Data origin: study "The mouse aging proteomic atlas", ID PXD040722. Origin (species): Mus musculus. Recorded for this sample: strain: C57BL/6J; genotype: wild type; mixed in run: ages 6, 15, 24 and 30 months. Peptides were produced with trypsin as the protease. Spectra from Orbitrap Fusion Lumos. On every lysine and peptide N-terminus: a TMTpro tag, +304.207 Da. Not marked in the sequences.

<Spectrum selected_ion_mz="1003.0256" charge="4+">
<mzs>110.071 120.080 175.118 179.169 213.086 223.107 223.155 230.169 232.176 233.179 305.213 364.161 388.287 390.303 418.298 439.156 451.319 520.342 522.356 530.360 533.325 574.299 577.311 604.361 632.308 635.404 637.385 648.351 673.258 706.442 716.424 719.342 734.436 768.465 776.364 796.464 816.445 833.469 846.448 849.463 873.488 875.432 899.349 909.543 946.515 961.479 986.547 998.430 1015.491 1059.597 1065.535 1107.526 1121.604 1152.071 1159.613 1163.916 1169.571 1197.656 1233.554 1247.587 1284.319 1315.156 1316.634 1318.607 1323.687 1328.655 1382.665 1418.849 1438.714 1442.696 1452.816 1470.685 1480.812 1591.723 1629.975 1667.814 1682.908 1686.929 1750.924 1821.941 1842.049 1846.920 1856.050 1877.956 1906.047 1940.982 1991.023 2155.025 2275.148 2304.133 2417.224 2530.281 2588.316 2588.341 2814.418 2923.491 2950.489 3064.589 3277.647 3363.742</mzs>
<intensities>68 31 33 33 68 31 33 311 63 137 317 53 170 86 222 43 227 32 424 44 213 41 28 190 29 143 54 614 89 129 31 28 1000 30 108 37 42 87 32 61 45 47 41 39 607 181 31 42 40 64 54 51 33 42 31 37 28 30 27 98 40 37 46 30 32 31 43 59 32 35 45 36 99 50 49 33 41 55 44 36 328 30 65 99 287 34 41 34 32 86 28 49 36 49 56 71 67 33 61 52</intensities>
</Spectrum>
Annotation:
ion	m/z
H immonium	110.071
internal-DP	213.086
cleaved tag	305.213
internal-PEH	364.161
a1	390.303
b1	418.298
y1	451.319
internal-SK	520.342
y2	522.356
internal-KP	530.360
b2	533.325
internal-PEHIP	574.299
y3	637.385
b3	648.351
y4-H2O	716.424
y4	734.436
internal-KPEH	796.464
internal-PTDSK	833.469
b5	846.448
y5	849.463
y6	946.515
b6	961.479
y7	1059.597
internal-PEDW(+31.99)DK	1107.526
a8	1452.816
b8	1480.812
b11	1821.941
b13	2155.025
b17	2950.489
Top candidate: IDDPTDSKPEDW(+31.99)DKPEHIPDPDAK, 0.85
Molecular formula: C152[13C]28H278N34[15N]8O59
Calculated mass: 4008.0746 Da
Matched intensity: 52%
Backbone bonds with an ion: 15 of 23
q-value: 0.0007
Source protein: Calreticulin (Calr, P14211)
Protein positions: 225-248
Measured neutral mass: 4008.073 Da
Order not fixed by the main ion series: P4-T5, S7-K8, P9-D11, W12-D13, K14-H17